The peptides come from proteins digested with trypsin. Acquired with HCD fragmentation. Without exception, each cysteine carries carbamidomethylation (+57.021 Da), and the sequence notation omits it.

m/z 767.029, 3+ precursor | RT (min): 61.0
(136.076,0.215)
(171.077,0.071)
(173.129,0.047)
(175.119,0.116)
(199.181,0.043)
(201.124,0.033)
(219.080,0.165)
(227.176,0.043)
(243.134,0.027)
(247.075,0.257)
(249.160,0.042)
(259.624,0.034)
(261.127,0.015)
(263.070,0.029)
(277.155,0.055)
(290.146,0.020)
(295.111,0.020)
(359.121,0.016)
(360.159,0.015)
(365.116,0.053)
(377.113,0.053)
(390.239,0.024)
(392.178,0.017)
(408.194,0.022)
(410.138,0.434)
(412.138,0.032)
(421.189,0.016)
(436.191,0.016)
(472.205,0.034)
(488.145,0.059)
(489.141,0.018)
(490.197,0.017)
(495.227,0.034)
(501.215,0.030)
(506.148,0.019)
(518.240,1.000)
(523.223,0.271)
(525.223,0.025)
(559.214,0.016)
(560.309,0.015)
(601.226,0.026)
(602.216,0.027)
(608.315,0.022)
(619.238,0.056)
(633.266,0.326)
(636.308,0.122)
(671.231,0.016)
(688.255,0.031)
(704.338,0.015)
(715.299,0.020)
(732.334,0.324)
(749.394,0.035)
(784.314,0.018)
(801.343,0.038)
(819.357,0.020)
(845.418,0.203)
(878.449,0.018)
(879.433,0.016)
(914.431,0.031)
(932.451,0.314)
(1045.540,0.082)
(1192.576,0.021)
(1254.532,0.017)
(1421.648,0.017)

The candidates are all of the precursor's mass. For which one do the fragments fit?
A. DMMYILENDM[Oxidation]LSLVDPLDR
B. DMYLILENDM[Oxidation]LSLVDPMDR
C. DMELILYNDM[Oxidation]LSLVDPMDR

DMYLILENDM[Oxidation]LSLVDPMDR, labeled B. Matched fragment ions of the b and y series: 3 for A, 18 for B and 15 for C.

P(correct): 99%
Labelled peaks:
- 518.240: y4
- 410.138: b3
- 633.266: y5
- 732.334: y6
- 932.451: y8
- 523.223: b4
- 247.075: b2
- 136.076: immonium Y
- 845.418: y7
- 219.080: a2
- 636.308: b5
- 175.119: y1
- 1045.540: y9
- 277.155: internal YL
- 377.113: internal NDM[Oxidation]
- 173.129: internal LS-CO
- 199.181: internal LI-CO
- 227.176: internal LI
- 249.160: internal YL-CO
- 749.394: b6
- 495.227: a4
- 259.624: y4²⁺
- 472.205: internal LEND
- 201.124: internal LS
- 914.431: y8-H2O
- 501.215: y4-NH3
- 263.070: internal DM[Oxidation]
- 243.134: internal LE
- 390.239: internal YLI
- 608.315: a5
- 408.194: internal MYL
- 1192.576: y10
- 295.111: internal MY
- 290.146: y2
- 490.197: internal NDM[Oxidation]L
- 1254.532: b10
- 1421.648: y12
- 359.121: internal END
- 421.189: y3
- 261.127: internal M[Oxidation]L